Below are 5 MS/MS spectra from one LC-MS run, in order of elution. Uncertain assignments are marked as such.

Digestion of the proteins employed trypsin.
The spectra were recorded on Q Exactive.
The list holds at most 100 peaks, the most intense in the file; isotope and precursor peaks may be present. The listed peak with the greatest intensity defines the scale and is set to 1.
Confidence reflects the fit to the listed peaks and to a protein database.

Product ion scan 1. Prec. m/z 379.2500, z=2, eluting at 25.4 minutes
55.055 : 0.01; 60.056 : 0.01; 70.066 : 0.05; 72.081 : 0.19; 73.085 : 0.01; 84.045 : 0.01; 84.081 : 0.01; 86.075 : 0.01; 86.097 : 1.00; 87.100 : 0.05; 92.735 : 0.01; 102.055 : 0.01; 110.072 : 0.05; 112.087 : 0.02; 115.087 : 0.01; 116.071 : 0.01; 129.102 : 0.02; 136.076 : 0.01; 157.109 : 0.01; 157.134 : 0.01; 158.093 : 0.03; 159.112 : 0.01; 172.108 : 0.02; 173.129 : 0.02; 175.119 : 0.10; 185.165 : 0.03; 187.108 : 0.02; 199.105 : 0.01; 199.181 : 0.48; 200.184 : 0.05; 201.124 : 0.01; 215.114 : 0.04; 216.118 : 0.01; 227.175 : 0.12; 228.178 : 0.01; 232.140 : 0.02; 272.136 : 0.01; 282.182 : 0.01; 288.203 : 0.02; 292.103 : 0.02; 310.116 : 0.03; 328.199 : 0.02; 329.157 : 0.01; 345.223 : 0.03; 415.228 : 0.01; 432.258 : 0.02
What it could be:
1. LIVSIGR 85%
Mods: none
Precursor error: -0.4 ppm
Fragment assignments:
175.119  y1
232.140  y2
345.223  y3
432.258  y4
227.175  b2
157.109  y1-H2O
158.093  y1-NH3
215.114  y2-NH3
328.199  y3-NH3
415.228  y4-NH3
199.181  a2
159.112  int. VS-CO
173.129  int. SI-CO
187.108  int. VS
201.124  int. SI
72.081  imm(V)
86.097  imm(L/I)
112.087  imm(R-NH3)
73.085  imm(V) isotope
87.100  imm(L/I) isotope
200.184  a2 isotope
216.118  y2-NH3 isotope
228.178  b2 isotope

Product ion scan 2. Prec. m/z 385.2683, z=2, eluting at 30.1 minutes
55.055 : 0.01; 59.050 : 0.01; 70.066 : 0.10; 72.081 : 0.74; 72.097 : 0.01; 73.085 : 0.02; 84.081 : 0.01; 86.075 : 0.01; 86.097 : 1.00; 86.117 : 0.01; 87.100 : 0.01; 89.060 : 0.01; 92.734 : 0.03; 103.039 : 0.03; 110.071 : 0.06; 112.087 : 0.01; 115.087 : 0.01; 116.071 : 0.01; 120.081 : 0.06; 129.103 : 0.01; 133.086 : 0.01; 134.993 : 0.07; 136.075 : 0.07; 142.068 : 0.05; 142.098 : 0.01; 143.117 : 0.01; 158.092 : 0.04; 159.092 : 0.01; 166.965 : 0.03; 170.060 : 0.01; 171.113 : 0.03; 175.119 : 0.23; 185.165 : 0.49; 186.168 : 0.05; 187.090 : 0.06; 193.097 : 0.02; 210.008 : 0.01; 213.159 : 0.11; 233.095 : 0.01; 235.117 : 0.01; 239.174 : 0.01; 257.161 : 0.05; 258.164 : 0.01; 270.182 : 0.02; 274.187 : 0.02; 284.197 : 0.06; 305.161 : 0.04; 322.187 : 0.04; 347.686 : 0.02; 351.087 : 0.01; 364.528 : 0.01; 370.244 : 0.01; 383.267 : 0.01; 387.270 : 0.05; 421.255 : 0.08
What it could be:
1. VLGLIVR 15%
2. VIGLIVR 15%
These differ only by I and L, which have the same mass.
Fragment assignments for the first candidate:
175.119  y1
274.187  y2
387.270  y3
213.159  b2
270.182  b3
383.267  b4
158.092  y1-NH3
257.161  y2-NH3
370.244  y3-NH3
185.165  a2
143.117  int. LG-CO
171.113  int. LG
284.197  int. LGL
72.081  imm(V)
86.097  imm(L/I)
112.087  imm(R-NH3)
73.085  imm(V) isotope
87.100  imm(L/I) isotope
186.168  a2 isotope
258.164  y2-NH3 isotope

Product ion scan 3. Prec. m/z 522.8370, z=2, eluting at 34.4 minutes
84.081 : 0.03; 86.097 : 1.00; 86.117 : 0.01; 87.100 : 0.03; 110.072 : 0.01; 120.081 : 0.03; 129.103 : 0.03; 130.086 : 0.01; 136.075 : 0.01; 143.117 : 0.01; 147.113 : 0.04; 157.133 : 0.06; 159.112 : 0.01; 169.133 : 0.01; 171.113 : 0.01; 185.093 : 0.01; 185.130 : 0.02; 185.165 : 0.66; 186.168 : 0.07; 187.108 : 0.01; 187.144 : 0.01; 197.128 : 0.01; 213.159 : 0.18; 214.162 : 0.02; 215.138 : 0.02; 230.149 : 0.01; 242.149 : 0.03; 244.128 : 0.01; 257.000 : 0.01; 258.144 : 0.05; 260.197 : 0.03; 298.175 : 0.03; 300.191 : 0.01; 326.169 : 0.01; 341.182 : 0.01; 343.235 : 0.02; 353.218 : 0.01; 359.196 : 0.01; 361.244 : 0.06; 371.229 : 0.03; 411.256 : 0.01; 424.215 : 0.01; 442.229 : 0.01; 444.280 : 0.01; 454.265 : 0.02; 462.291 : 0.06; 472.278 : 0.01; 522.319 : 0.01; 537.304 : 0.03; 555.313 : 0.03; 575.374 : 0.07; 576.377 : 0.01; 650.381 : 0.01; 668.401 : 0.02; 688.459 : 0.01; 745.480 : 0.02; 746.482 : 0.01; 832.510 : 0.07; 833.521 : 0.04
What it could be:
1. IISGVLTTLK 95%
Mods: none
Precursor error: +0.4 ppm
Fragment assignments:
147.113  y1
260.197  y2
361.244  y3
462.291  y4
575.374  y5
371.229  b4
129.103  y1-H2O
130.086  y1-NH3
343.235  y3-H2O
444.280  y4-H2O
353.218  b4-H2O
185.165  int. VL-CO
187.144  int. LT-CO
197.128  int. LT-H2O
213.159  int. VL
215.138  int. LT
244.128  int. SGV
258.144  int. ISG
84.081  imm(K-NH3)
86.097  imm(L/I)
87.100  imm(L/I) isotope
186.168  int. VL-CO isotope
214.162  int. VL isotope
576.377  y5 isotope

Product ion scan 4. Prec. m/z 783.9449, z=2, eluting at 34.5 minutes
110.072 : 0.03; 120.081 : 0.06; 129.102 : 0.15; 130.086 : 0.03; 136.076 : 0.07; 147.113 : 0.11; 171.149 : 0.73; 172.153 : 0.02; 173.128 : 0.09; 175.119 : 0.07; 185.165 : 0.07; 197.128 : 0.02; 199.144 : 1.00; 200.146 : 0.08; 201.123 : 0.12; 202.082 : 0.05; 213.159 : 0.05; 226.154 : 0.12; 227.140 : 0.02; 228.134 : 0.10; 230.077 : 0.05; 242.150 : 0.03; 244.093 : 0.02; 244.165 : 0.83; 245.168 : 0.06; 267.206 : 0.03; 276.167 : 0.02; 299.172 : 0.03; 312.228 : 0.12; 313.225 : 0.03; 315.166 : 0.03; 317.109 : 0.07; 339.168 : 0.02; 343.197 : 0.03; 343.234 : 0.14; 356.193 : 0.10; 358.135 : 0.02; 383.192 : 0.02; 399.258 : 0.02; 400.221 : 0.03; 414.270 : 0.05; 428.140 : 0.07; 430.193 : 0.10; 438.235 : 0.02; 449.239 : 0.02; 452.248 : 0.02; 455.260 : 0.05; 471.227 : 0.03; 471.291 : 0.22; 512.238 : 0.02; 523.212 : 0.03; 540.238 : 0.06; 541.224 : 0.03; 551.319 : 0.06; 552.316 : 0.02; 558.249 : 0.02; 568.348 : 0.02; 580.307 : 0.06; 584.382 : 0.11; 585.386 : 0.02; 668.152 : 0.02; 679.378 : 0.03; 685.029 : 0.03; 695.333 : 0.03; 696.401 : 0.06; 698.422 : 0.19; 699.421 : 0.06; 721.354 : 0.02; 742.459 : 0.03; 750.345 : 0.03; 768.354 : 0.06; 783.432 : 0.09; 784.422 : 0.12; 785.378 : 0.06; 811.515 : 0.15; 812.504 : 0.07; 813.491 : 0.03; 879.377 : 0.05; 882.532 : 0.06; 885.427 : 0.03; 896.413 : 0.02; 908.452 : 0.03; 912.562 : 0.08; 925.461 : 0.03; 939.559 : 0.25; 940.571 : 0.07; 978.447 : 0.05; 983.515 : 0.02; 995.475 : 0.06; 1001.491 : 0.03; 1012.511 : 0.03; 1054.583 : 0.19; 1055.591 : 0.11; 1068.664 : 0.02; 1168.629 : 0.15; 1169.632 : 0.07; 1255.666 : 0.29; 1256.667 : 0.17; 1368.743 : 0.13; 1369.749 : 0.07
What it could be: none found

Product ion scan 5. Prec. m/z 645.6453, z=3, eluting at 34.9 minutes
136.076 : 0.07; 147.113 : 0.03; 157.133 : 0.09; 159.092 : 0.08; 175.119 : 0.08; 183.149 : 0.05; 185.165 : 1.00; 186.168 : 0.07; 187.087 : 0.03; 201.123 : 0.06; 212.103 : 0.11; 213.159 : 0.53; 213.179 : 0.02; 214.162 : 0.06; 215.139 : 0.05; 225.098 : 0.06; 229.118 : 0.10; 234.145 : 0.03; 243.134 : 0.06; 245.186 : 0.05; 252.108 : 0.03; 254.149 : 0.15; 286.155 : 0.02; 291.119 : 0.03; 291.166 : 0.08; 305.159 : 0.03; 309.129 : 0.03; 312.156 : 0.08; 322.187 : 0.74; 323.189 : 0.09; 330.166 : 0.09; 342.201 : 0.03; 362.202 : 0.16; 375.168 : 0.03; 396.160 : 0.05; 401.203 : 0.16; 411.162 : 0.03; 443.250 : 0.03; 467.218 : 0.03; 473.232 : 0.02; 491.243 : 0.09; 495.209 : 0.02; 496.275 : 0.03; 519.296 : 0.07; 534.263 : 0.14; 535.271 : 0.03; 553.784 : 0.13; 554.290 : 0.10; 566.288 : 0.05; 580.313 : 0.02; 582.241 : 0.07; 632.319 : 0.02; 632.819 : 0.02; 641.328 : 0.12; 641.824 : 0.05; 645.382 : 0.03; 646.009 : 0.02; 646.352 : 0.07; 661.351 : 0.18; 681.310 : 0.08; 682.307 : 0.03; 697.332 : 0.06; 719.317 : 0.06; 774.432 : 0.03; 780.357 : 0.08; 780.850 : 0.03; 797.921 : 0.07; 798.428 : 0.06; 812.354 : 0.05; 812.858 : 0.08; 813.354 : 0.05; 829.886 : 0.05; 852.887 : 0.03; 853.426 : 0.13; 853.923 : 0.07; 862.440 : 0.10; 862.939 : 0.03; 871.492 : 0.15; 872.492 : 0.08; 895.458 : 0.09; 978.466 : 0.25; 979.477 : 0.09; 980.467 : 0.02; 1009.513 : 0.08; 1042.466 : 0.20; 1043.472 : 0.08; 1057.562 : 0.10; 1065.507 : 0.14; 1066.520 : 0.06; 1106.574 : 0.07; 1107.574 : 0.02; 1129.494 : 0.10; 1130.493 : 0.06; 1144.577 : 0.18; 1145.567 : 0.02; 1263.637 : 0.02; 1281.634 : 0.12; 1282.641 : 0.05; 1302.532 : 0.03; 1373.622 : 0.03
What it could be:
1. LVVWGNHSPTMYPDYR 45%
Fragment assignments:
175.119  y1
1042.466  y8
1129.494  y9
719.317  y12++
812.354  y13++
213.159  b2
852.887  y14-H2O++
185.165  a2
309.129  int. GNH
396.160  int. TMY
495.209  int. WGNH
136.076  imm(Y)
159.092  imm(W)
186.168  a2 isotope
214.162  b2 isotope
812.858  y13++ isotope
813.354  y13++ 2nd isotope
1043.472  y8 isotope
1130.493  y9 isotope
Probable second peptide in the scan: VIESLIHSGEPLGLEAGSK (3+, m/z 646.02): y1 147.113, y2 234.145, y3 291.166, b3 342.201, y4 362.202, y5 491.243, y7 661.351, y8 774.432, y9 871.492, y12 1144.577